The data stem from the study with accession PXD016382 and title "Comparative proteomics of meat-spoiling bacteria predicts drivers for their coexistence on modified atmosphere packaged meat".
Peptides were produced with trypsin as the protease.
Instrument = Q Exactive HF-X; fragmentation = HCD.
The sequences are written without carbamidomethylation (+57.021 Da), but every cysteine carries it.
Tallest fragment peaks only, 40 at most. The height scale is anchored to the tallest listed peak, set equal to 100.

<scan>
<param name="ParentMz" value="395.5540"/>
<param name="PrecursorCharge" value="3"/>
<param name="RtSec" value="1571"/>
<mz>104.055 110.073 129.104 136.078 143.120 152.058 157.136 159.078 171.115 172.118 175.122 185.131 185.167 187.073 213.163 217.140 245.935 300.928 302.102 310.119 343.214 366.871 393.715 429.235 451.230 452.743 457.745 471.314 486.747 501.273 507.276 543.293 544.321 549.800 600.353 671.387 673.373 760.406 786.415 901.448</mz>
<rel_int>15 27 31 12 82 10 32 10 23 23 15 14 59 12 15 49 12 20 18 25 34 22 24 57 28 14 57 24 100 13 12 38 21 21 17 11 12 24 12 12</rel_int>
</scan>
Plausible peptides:
1) VLADDAEKPAR	99%
PTMs: none; Formula: C50H85N15O18; Mass error: +17.2 ppm; Bond coverage: 9 of 10; Protein: Arginine--tRNA ligase (argS, A0AAW8RDA5); Protein positions: 527-537; Stretches of unproven order: P9-A10
Interpreted peaks: 175.122 is y1 | 185.167 is a2 | 213.163 is b2 | 302.102 is internal ADD | 343.214 is y3 | 393.715 is y7^2 | 451.230 is y8^2 | 471.314 is y4 | 486.747 is y9^2 | 543.293 is y10^2 | 600.353 is y5 | 671.387 is y6 | 786.415 is y7 | 901.448 is y8